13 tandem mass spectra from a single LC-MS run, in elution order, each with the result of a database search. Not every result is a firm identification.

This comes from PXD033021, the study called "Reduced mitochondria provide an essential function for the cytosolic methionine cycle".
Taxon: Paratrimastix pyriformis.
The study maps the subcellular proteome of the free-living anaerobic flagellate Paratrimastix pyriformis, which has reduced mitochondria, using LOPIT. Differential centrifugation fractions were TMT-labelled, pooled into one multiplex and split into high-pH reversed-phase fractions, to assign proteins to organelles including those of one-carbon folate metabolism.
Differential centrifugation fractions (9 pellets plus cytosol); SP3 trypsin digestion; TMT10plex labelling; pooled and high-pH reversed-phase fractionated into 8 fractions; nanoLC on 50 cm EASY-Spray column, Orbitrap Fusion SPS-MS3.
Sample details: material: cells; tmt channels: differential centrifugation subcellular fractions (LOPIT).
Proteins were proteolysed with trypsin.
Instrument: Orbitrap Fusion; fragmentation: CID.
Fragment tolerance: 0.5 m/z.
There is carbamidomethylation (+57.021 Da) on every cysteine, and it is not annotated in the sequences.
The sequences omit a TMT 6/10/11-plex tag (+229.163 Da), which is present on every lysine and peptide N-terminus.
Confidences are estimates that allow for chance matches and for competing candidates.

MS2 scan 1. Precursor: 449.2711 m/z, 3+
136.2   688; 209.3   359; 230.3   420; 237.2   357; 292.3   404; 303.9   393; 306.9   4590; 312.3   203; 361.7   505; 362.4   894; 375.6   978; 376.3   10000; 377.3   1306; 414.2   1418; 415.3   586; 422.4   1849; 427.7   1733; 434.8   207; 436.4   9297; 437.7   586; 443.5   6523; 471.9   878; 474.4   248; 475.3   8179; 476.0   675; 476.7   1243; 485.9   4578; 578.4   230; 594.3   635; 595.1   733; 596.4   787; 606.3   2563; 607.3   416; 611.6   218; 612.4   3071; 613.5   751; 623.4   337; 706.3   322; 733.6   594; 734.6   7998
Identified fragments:
m/z 376.3: y1
m/z 475.3: y2
m/z 612.4: y3
m/z 306.9: y3^2
m/z 606.3: b4
m/z 303.9: b4^2
m/z 436.4: b6^2
m/z 485.9: b7^2
m/z 362.4: y4-NH3^2
m/z 476.7: b7-H2O^2
m/z 427.7: b6-NH3^2 or b6-H2O^2
m/z 443.5: prec-H2O^3
m/z 136.2: imm(Y)
m/z 377.3: y1 iso1
m/z 607.3: b4 iso1
m/z 613.5: y3 iso1
Best hit: GGVYQHVK (confidence 99%)
Modified residues: only the fixed ones
Monoisotopic mass: 1344.7920 Da
Error: -0.4 ppm
Protein's organism: Paratrimastix pyriformis
Neutral mass: 1344.791 Da

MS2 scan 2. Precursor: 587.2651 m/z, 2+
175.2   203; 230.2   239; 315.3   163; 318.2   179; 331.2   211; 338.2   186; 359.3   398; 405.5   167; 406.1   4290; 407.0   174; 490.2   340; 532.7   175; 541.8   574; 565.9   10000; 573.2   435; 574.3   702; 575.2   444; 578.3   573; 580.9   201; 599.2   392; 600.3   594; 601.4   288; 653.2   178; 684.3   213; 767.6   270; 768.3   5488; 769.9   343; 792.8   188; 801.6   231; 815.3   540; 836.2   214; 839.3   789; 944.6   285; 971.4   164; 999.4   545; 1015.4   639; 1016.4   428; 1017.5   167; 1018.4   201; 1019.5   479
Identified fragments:
m/z 175.2: y1
m/z 406.1: y3
m/z 684.3: y5
m/z 815.3: y6
m/z 359.3: b1
m/z 490.2: b2
m/z 768.3: b4
m/z 839.3: b5
m/z 999.4: b6
m/z 331.2: a1
m/z 578.3: prec-H2O^2
m/z 407.0: y3 iso1
Best hit: EMYDACR (confidence 99%)
Modified residues: only the fixed ones
Monoisotopic mass: 1172.5157 Da
Error: -0.1 ppm
Protein's organism: Paratrimastix pyriformis
Neutral mass: 1172.516 Da

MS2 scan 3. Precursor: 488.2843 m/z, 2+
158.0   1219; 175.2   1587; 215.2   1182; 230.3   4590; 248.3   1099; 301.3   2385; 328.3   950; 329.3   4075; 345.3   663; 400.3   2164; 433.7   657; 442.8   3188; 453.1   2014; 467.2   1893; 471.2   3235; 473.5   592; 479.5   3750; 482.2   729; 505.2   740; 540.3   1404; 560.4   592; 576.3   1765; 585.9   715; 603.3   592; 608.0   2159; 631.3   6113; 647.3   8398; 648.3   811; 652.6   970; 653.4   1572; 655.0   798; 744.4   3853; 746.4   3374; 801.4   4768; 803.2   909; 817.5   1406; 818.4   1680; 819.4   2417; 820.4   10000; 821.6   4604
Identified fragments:
m/z 175.2: y1
m/z 345.3: y3
m/z 505.2: y4
m/z 576.3: y5
m/z 647.3: y6
m/z 329.3: b1
m/z 400.3: b2
m/z 471.2: b3
m/z 631.3: b4
m/z 744.4: b5
m/z 801.4: b6
m/z 158.0: y1-NH3
m/z 215.2: y2-NH3
m/z 328.3: y3-NH3
m/z 301.3: a1
m/z 603.3: a4
m/z 479.5: prec-H2O^2
m/z 648.3: y6 iso1
Best hit: VAACLGR (confidence 99%)
Modified residues: only the fixed ones
Monoisotopic mass: 974.5534 Da
Error: +0.6 ppm
Protein's organism: Paratrimastix pyriformis
Neutral mass: 974.554 Da

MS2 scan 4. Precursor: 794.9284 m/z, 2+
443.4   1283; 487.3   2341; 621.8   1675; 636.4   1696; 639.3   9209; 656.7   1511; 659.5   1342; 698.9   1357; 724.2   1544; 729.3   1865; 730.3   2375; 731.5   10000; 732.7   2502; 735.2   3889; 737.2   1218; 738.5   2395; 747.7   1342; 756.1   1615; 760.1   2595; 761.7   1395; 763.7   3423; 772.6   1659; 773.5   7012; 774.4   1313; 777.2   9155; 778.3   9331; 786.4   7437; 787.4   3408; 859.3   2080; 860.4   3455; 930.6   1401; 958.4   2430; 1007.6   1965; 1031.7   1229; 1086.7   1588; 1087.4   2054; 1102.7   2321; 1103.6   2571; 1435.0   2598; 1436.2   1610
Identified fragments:
m/z 930.6: y8
m/z 1031.7: y9
m/z 1102.7: y10
m/z 487.3: b2
m/z 659.5: b4
m/z 958.4: b7
m/z 1086.7: b8
m/z 730.3: b5 or y6
m/z 859.3: y7 or b6
Best hit: QEATAEVQITNR (confidence 99%)
Modified residues: only the fixed ones
Monoisotopic mass: 1587.8419 Da
Error: +0.2 ppm
Protein's organism: Paratrimastix pyriformis
Neutral mass: 1587.842 Da

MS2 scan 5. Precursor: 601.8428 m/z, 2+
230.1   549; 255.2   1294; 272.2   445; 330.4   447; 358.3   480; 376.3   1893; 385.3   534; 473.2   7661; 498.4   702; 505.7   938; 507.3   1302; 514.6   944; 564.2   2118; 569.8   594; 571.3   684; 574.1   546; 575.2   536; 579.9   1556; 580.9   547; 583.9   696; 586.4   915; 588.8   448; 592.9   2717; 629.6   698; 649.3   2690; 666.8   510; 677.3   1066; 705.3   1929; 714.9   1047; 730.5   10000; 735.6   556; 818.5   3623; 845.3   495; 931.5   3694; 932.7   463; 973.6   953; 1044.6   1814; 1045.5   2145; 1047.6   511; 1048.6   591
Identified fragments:
m/z 272.2: y2
m/z 385.3: y3
m/z 498.4: y4
m/z 730.5: y6
m/z 358.3: b2
m/z 473.2: b3
m/z 705.3: b5
m/z 818.5: b6
m/z 931.5: b7
m/z 255.2: y2-NH3
m/z 592.9: prec-H2O^2
m/z 932.7: b7 iso1
Best hit: GADTMILPR (confidence 99%)
Modified residues: only the fixed ones
Monoisotopic mass: 1201.6692 Da
Error: +1.5 ppm
Protein's organism: Paratrimastix pyriformis
Neutral mass: 1201.671 Da

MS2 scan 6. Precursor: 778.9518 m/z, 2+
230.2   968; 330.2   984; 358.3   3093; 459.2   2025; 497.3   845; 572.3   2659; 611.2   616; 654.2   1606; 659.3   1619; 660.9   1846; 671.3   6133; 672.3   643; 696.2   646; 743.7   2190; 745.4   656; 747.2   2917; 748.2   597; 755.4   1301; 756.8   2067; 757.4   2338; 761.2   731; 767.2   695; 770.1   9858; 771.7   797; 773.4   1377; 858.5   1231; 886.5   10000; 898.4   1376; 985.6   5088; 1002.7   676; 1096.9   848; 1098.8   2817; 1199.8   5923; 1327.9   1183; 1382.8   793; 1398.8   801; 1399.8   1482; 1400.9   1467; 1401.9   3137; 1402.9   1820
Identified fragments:
m/z 671.3: y6
m/z 898.4: y8
m/z 985.6: y9
m/z 1199.8: y11
m/z 358.3: b1
m/z 459.2: b2
m/z 572.3: b3
m/z 659.3: b4
m/z 773.4: b5
m/z 886.5: b6
m/z 1382.8: b11
m/z 755.4: b5-H2O
m/z 330.2: a1
m/z 745.4: a5
m/z 858.5: a6
m/z 770.1: prec-H2O^2
m/z 672.3: y6 iso1
Best hit: QTLSNIPLTNAR (confidence 99%)
Modified residues: only the fixed ones
Monoisotopic mass: 1555.8885 Da
Error: +0.4 ppm
Protein's organism: Paratrimastix pyriformis
Neutral mass: 1555.889 Da

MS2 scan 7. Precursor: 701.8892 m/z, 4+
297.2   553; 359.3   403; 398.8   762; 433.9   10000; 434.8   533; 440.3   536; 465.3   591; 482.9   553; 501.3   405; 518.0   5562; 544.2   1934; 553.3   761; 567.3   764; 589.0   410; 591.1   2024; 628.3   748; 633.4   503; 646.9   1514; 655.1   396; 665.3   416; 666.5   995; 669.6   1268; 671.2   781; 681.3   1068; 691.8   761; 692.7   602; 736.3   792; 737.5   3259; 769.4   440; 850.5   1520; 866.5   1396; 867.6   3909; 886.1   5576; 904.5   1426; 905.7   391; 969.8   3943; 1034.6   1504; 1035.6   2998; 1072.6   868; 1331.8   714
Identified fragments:
m/z 544.2: y3
m/z 769.4: y5
m/z 866.5: y6
m/z 433.9: y6^2
m/z 1034.6: y8
m/z 518.0: y8^2
m/z 553.3: y9^2
m/z 589.0: y10^2
m/z 737.5: y13^2
m/z 628.3: b4
m/z 867.6: b7
m/z 1035.6: b9
m/z 1331.8: b12
m/z 666.5: b12^2
m/z 850.5: b16^2
m/z 681.3: b5-H2O
m/z 969.8: y18^2 or b19^2
Best hit: EPATAPAPAPAQPEAAAPAPPQPAK (confidence 90%)
Modified residues: only the fixed ones
Monoisotopic mass: 2803.5274 Da
Error: +0.1 ppm
Protein's organism: Paratrimastix pyriformis
Neutral mass: 2803.528 Da

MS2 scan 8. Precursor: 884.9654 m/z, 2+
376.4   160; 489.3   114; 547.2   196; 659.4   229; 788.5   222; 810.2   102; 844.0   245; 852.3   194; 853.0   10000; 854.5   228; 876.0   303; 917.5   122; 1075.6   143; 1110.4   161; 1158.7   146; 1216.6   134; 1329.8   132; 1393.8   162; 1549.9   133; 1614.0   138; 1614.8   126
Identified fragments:
m/z 489.3: y2
m/z 659.4: y4
m/z 788.5: y5
m/z 547.2: b3
m/z 852.3: b6
m/z 1110.4: b8
m/z 876.0: prec-H2O^2
Best hit: MGEM(ox)SAEEGLLK (confidence 80%); or M(ox)GEMSAEEGLLK (confidence 10%)
The fragments leave the site open.
Protein's organism: Paratrimastix pyriformis
Neutral mass: 1767.916 Da

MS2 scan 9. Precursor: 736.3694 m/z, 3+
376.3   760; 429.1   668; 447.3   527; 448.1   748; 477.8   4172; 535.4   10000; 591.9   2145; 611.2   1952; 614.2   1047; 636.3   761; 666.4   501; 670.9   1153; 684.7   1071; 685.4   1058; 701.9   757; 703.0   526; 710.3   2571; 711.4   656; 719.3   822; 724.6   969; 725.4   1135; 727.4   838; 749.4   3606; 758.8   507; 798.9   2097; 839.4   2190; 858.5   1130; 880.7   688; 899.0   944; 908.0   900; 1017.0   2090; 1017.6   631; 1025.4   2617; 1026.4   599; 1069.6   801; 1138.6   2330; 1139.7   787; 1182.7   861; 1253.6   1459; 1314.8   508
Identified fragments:
m/z 448.1: y4
m/z 611.2: y5
m/z 710.3: y6
m/z 1025.4: y8
m/z 1138.6: y9
m/z 1253.6: y10
m/z 725.4: b4
m/z 477.8: b6^2
m/z 1069.6: b7
m/z 535.4: b7^2
m/z 1182.7: b8
m/z 591.9: b8^2
m/z 749.4: b10^2
m/z 798.9: b11^2
m/z 880.7: b12^2
m/z 1017.0: b15^2
m/z 684.7: y11^2 or b9^2
m/z 839.4: y7 or b5
m/z 711.4: y6 iso1
m/z 1026.4: y8 iso1
m/z 1139.7: y9 iso1
Best hit: RPLENDDLWEVYSADR (confidence 99%)
Modified residues: only the fixed ones
Monoisotopic mass: 2206.0858 Da
Error: +0.3 ppm
Protein's organism: Paratrimastix pyriformis
Neutral mass: 2206.086 Da

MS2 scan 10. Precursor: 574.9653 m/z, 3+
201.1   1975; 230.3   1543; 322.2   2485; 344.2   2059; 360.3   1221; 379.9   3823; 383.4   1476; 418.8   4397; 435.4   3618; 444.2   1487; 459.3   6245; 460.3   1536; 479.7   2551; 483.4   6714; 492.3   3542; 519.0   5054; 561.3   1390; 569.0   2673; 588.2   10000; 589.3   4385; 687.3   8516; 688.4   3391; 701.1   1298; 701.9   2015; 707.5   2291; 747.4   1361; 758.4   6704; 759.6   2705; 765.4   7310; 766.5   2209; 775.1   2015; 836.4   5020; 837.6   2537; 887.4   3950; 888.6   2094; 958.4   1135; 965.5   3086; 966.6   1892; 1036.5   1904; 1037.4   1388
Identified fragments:
m/z 322.2: y2
m/z 459.3: y3
m/z 230.3: y3^2
m/z 588.2: y4
m/z 687.3: y5
m/z 344.2: y5^2
m/z 758.4: y6
m/z 379.9: y6^2
m/z 887.4: y7
m/z 444.2: y7^2
m/z 958.4: y8
m/z 479.7: y8^2
m/z 492.3: b2
m/z 765.4: b4
m/z 383.4: b4^2
m/z 836.4: b5
m/z 418.8: b5^2
m/z 965.5: b6
m/z 483.4: b6^2
m/z 1036.5: b7
m/z 519.0: b7^2
m/z 701.1: b10^2
m/z 775.1: b11^2
m/z 561.3: b3-H2O
m/z 747.4: b4-H2O
m/z 569.0: prec-H2O^3
m/z 460.3: y3 iso1
m/z 589.3: y4 iso1
m/z 688.4: y5 iso1
m/z 766.5: b4 iso1
m/z 837.6: b5 iso1
m/z 888.6: y7 iso1
m/z 966.6: b6 iso1
m/z 1037.4: b7 iso1
Best hit: YVSWAEAVEHFR (confidence 99%)
Modified residues: only the fixed ones
Monoisotopic mass: 1721.8728 Da
Error: +0.7 ppm
Protein's organism: Paratrimastix pyriformis
Neutral mass: 1721.874 Da

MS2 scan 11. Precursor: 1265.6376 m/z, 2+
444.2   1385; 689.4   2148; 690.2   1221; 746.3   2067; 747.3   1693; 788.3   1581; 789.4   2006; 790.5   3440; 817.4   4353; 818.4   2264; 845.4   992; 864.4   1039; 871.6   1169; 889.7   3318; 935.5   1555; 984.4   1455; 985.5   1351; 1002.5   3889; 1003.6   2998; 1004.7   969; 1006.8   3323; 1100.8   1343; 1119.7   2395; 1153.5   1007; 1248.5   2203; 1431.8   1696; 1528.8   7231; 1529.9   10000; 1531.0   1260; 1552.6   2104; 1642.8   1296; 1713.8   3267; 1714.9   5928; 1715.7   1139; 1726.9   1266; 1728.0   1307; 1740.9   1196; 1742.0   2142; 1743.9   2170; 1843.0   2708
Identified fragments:
m/z 1006.8: y7
m/z 1153.5: y8
m/z 1713.8: y13
m/z 444.2: b2
m/z 746.3: b6
m/z 817.4: b7
m/z 1100.8: b10
m/z 1726.9: b15
m/z 984.4: y17-H2O^2
m/z 789.4: a7
m/z 689.4: b5 or y4
m/z 818.4: b7 iso1
m/z 1728.0: b15 iso1
Best hit: VDTSGGAPGENYFSDDVTLK (confidence 90%); or QLGMETLPGLEVQDEQQETR (confidence 5%)
The fragments do not clearly separate these candidates.
Modified residues: only the fixed ones
Monoisotopic mass: 2529.2641 Da
Error: -1.3 ppm
Protein's organism: Paratrimastix pyriformis
Neutral mass: 2529.261 Da

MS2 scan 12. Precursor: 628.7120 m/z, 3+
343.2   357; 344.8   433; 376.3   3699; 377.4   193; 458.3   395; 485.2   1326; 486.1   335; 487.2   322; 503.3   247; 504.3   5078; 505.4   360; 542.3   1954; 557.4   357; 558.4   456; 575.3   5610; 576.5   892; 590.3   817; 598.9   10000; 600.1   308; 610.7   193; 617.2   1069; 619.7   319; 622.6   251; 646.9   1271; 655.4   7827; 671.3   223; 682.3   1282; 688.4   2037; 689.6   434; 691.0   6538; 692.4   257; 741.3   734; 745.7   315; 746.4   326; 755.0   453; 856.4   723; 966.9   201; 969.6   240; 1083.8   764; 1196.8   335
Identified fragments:
m/z 376.3: y1
m/z 504.3: y2
m/z 575.3: y3
m/z 688.4: y4
m/z 344.8: y4^2
m/z 343.2: b1
m/z 741.3: b5
m/z 856.4: b6
m/z 969.6: b7
m/z 485.2: b7^2
m/z 542.3: b8^2
m/z 1196.8: b9
m/z 598.9: b9^2
m/z 655.4: b10^2
m/z 691.0: b11^2
m/z 755.0: b12^2
m/z 557.4: y3-H2O
m/z 558.4: y3-NH3
m/z 671.3: y4-NH3
m/z 590.3: b9-H2O^2 or b9-NH3^2
m/z 646.9: b10-H2O^2 or b10-NH3^2
m/z 682.3: b11-H2O^2 or b11-NH3^2
m/z 377.4: y1 iso1
m/z 505.4: y2 iso1
m/z 576.5: y3 iso1
Best hit: LDPSVDLNLLAQK (confidence 99%)
Modified residues: only the fixed ones
Monoisotopic mass: 1883.1134 Da
Error: +0.4 ppm
Protein's organism: Paratrimastix pyriformis
Neutral mass: 1883.114 Da

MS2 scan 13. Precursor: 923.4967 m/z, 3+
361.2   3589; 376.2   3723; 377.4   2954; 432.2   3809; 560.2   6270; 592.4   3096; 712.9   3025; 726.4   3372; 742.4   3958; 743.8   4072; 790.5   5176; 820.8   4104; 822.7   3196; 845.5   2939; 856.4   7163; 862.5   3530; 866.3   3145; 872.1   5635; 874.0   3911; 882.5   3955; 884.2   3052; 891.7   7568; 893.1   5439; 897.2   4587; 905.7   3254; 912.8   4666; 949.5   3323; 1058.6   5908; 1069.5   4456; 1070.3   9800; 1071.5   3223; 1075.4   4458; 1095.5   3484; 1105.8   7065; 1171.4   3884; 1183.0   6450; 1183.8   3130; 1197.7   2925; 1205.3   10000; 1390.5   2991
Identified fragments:
m/z 361.2: y3
m/z 432.2: y4
m/z 560.2: y5
m/z 1058.6: y10
m/z 1171.4: y11
m/z 742.4: b5
m/z 891.7: b16^2
m/z 1069.5: b19^2
m/z 790.5: b14-H2O^2
Best hit: VQALTGQLAAAQSELADQLAQAEGR (confidence 90%)
Modified residues: only the fixed ones
Monoisotopic mass: 2767.4667 Da
Error: +0.6 ppm
Protein's organism: Paratrimastix pyriformis
Neutral mass: 2767.468 Da